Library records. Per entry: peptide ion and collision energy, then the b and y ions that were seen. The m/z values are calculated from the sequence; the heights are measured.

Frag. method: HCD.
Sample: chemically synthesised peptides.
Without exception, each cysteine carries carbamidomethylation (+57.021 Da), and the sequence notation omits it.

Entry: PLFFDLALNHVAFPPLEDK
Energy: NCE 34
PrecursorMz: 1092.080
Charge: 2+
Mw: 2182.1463
Mz: [698.372, 211.144, 1338.720, 601.319, 1267.683, 620.308, 1168.615, 147.113, 845.440, 358.213, 1485.789, 916.477, 1152.605, 262.140, 505.281, 1015.546]
rel: [100, 30, 15, 15, 15, 13, 11, 11, 10, 10, 10, 9, 7, 7, 6, 5]
ann: ["y6", "b2", "b12", "y5", "b11", "b5", "b10", "y1", "y7", "b3", "b13", "y8", "y10", "y2", "b4", "y9"]

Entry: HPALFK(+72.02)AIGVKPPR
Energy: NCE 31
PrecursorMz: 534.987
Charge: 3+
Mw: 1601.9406
Mz: [369.224, 653.409, 733.448, 235.119, 383.716, 837.531, 497.319, 596.388, 649.403, 837.462, 684.922, 175.119, 766.493, 592.861, 327.208, 419.235, 419.240, 566.309, 766.425, 419.269, 1037.647, 272.172, 519.327, 1007.567, 1184.715, 249.163, 306.156, 950.546, 1106.636, 298.698, 475.777, 210.124, 1368.836]
rel: [100, 95, 91, 64, 39, 34, 33, 29, 28, 28, 26, 25, 25, 25, 19, 16, 16, 13, 12, 12, 12, 7, 7, 6, 6, 5, 4, 3, 2, 1, 1, 1, 1]
ann: ["y3", "y6", "y13++", "b2", "b6++", "y8", "y4", "y5", "y11++", "b7", "y12++", "y1", "y7", "y10++", "y6++", "b7++", "b4", "b5", "b6", "y8++", "y9", "y2", "y9++", "b9", "y10", "y4++", "b3", "b8", "b10", "y5++", "b8++", "b4++", "y12"]

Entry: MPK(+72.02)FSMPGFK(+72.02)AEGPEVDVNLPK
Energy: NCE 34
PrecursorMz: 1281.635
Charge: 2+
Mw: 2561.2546
Mz: [429.217, 244.166, 1067.573, 576.285, 1267.653, 663.317, 1768.912, 147.113, 884.959, 794.358]
rel: [100, 54, 30, 25, 21, 20, 16, 13, 13, 12]
ann: ["b3", "y2", "y10", "b4", "y12", "b5", "y16", "y1", "y16++", "b6"]

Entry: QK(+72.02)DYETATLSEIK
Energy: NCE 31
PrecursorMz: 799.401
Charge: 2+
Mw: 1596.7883
Mz: [862.488, 1269.621, 991.531, 260.197, 147.113, 476.271, 690.403, 329.182, 761.440, 589.356, 1154.594, 444.209, 389.239, 1469.737, 736.315, 735.372, 505.227, 1122.531, 837.362, 605.285, 908.400, 1451.690, 635.314, 1338.606, 607.272, 454.703]
rel: [100, 90, 90, 75, 74, 72, 53, 52, 52, 42, 37, 22, 16, 9, 5, 5, 4, 3, 3, 3, 2, 1, 1, 1, 1, 1]
ann: ["y8", "y11", "y9", "y2", "y1", "y4", "y6", "b2", "y7", "y5", "y10", "b3", "y3", "y12", "b5", "y12++", "b8++", "b9", "b6", "b10++", "b7", "b12", "y11++", "b11", "b4", "b7++"]